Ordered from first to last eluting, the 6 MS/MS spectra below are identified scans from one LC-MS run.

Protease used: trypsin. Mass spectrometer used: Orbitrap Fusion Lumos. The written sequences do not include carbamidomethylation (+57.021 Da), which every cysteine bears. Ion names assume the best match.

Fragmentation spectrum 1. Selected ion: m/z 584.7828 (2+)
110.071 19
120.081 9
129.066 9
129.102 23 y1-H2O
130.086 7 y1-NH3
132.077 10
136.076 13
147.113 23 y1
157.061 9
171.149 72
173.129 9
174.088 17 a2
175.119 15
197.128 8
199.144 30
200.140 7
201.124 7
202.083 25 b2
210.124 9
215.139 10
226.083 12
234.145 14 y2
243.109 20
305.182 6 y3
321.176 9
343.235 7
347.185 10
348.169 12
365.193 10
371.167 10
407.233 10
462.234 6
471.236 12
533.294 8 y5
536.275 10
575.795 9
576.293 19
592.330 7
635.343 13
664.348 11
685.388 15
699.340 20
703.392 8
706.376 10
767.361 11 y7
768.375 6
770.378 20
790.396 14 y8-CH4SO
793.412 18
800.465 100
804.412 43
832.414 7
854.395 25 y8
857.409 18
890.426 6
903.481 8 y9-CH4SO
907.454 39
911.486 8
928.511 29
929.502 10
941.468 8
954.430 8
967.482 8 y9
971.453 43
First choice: NSLSSM[Oxidation]LDASK
How sure: probable

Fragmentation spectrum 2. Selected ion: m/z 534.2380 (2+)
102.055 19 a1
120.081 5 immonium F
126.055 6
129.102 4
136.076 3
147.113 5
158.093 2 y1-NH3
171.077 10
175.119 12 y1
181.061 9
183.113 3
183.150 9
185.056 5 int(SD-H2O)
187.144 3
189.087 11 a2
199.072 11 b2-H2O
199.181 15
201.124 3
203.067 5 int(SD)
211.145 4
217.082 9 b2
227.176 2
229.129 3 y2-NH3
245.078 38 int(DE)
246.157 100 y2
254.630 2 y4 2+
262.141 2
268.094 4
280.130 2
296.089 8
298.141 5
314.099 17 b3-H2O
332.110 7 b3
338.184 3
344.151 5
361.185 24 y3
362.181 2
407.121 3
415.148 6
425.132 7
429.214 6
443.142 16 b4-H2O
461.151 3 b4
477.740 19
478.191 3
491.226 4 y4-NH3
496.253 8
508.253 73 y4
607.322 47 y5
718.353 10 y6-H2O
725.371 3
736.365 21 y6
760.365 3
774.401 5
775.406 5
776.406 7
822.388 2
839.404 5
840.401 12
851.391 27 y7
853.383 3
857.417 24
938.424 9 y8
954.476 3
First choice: ESDEVFDAR
How sure: confident

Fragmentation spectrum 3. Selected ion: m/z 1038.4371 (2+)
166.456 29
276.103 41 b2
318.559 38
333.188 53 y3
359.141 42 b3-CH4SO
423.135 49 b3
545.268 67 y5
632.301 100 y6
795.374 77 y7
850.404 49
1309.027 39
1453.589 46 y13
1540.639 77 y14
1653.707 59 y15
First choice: M[Oxidation]QM[Oxidation]LSDDDELAYSPDSAR
How sure: probable

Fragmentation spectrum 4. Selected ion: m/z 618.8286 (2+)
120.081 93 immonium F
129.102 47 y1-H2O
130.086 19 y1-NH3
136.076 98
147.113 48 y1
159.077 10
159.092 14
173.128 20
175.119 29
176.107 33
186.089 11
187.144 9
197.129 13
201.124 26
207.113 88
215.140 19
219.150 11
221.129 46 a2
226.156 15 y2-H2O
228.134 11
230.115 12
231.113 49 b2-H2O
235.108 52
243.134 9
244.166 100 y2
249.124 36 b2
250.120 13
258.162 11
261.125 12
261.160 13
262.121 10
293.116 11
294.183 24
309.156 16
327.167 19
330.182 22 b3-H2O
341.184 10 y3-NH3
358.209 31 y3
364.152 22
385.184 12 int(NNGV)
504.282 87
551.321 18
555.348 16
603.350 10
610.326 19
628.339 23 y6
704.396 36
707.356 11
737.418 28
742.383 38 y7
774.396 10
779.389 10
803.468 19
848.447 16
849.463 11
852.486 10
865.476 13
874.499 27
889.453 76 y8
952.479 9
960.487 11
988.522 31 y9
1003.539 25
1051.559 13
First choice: FTVFNNGVNPK
How sure: probable

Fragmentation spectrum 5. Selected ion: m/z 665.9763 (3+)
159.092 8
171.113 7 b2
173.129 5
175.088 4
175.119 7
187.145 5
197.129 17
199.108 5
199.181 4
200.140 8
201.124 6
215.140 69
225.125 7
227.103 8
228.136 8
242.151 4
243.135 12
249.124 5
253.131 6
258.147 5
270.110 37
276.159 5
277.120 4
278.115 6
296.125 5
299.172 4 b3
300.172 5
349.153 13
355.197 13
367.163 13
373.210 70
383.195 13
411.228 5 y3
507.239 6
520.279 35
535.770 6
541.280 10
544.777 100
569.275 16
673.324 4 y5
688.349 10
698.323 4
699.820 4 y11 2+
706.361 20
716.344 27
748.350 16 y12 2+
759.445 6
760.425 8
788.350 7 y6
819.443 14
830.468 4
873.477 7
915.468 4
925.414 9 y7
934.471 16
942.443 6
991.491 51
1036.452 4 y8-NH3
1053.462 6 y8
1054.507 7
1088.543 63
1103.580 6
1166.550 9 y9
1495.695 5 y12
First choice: LGQSDPTMLQHDFDTYK
How sure: probable

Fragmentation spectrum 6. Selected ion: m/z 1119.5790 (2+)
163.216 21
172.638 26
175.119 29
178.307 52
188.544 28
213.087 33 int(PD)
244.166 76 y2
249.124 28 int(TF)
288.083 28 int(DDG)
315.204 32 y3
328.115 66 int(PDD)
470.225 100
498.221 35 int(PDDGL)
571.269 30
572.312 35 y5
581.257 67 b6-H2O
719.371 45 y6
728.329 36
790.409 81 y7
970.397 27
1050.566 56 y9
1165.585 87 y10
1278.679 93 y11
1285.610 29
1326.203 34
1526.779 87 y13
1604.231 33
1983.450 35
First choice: LTPDDGLTFIDFIAFQEAPK
How sure: probable